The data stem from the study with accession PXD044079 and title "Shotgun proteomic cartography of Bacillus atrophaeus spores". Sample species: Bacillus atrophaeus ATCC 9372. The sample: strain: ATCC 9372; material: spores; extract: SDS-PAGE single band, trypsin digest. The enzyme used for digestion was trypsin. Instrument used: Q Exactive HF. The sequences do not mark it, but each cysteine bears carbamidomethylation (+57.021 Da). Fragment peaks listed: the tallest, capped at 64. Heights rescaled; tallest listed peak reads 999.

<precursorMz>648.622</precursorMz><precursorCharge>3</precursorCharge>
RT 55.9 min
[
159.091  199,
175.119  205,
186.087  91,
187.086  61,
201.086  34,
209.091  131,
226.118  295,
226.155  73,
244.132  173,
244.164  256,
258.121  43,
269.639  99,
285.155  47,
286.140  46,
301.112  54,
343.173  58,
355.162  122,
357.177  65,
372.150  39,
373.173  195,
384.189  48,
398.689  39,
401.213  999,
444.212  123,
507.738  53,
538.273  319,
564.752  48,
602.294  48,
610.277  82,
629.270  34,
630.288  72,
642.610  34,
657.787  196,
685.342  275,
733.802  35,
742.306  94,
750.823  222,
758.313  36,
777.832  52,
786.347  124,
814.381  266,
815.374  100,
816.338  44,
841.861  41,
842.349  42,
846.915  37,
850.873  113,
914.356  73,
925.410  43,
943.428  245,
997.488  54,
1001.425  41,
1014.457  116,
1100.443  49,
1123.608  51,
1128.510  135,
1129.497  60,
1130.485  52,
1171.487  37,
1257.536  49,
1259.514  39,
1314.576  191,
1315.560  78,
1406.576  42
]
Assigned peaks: 175.119 y1 +R, 401.213 y3 +PE, 538.273 y4 +H, 269.639 y4(2+), 685.342 y5 +F, 343.173 y5(2+), 814.381 y6 +E, 943.428 y7 +E, 1014.457 y8 +A, 507.738 y8(2+), 1128.510 y9 +N, 564.752 y9(2+), 1257.536 y10 +E, 629.270 y10(2+), 1314.576 y11 +G, 657.787 y11(2+), 750.823 y12(2+) +W, 786.347 y13(2+) +A, 850.873 y14(2+) +E, 610.277 y15(3+) +K, 244.132 b2 +DK, 373.173 b3 +E, 187.086 b3(2+), 444.212 b4 +A, 630.288 b5 +W, 816.338 b7 +GE, 1001.425 b9 +NA, 1130.485 b10 +E, 1259.514 b11 +E, 1406.576 b12 +F, 384.189 y3-NH3, 398.689 y6-H2O(2+), 925.410 y7-H2O, 742.306 y12-NH3(2+), 777.832 y13-NH3(2+), 841.861 y14-H2O(2+), 842.349 y14-NH3(2+), 226.118 b2-H2O, 355.162 b3-H2O, 602.294 a5, 642.610 parent-H2O(3+), 186.087 int NA, 201.086 int EA, 258.121 int AW, 301.112 int GEN, 372.150 int GENA, 159.091 imm W
Possible identities: {"DKEAWGENAEEFHPER": "99%"}
Formula: C84H118N24O30
Monoisotopic mass: 1942.8446 Da
Share of listed intensity explained: 83%
Bonds covered: 14 of 15
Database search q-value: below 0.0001
Protein's organism: Bacillus atrophaeus